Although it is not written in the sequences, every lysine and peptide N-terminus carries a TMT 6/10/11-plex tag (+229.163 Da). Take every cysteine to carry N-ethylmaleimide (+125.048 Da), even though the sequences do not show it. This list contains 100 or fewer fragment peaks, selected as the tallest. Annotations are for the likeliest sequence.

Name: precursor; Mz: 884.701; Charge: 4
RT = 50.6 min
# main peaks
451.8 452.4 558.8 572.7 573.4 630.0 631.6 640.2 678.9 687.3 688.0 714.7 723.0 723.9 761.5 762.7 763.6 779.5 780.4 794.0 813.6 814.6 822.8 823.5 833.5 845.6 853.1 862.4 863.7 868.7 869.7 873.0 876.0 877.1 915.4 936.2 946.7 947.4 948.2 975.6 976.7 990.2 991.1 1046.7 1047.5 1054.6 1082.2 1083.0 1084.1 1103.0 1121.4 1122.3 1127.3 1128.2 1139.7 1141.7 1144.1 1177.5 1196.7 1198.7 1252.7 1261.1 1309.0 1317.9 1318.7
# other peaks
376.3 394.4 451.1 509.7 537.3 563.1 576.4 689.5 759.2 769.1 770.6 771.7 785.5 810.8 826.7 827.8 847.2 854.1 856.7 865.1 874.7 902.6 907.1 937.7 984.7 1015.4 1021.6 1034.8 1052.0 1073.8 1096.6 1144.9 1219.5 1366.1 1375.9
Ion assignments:
  451.1 y3 +YLR
  769.1 y9(2+)
  833.5 y10(2+) +E
  946.7 y12(2+) +PE
  990.2 y13(2+) +S
  1046.7 y14(2+) +L
  1082.2 y15(2+) +A
  1139.7 y16(2+) +D
  1196.7 y17(2+) +N
  1261.1 y18(2+) +E
  1317.9 y19(2+) +I
  394.4 b3(2+) +KAE
  902.6 b4 +D
  451.8 b4(2+)
  630.0 b7(2+) +IEN
  687.3 b8(2+) +D
  723.0 b9(2+) +A
  779.5 b10(2+) +L
  936.2 b13(2+) +SPE
  937.7 y12-H2O(2+)
  1366.1 y20-H2O(2+)
Best candidate: KAEDIENDALSPEEQEECKNYLR [very likely, 90%]
Modified residues: only the fixed ones | Elemental formula: C143[13C]12H246N35[15N]3O53S | Bonds covered: 12 of 22 | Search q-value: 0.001 | From protein: E3 SUMO-protein ligase RanBP2 (Ranbp2, Q9ERU9) | Species: Mus musculus | Order taken from the database: K1-E3, P12-E13, Q15-N20, Y21-R23

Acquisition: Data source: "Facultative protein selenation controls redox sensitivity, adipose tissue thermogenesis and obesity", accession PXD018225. Sample source (organism): Mus musculus. Proteins were digested with trypsin. Spectra were recorded on LTQ Orbitrap Velos using CID fragmentation. Low-resolution MS/MS; allow 0.5 m/z on fragment masses.